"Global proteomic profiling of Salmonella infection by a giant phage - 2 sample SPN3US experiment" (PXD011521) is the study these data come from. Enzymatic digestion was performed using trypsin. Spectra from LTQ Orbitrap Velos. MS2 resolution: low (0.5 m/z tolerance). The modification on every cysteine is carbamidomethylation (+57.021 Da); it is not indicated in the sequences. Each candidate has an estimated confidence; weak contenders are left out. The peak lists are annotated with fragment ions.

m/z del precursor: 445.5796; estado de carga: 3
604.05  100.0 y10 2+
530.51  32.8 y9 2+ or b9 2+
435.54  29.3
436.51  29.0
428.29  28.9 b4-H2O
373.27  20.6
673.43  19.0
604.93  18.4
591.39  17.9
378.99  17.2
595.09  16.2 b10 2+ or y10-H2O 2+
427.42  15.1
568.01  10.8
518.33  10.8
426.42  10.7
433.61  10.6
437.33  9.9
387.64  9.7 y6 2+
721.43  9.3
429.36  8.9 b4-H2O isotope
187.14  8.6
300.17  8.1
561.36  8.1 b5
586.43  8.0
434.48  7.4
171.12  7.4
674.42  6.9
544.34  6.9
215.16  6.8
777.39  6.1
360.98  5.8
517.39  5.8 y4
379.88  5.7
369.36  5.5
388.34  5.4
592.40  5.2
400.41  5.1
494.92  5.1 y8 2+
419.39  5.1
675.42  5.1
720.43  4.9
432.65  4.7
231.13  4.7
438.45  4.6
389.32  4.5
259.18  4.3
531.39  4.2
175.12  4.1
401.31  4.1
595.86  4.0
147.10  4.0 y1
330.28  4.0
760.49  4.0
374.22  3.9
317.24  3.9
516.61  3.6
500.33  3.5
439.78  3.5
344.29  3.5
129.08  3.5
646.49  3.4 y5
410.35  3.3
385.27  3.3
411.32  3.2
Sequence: KFAVDQEKLEK 99%
Modified residues: none; Backbone bonds with an ion: 6 of 10; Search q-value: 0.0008; Measured neutral mass: 1333.717 Da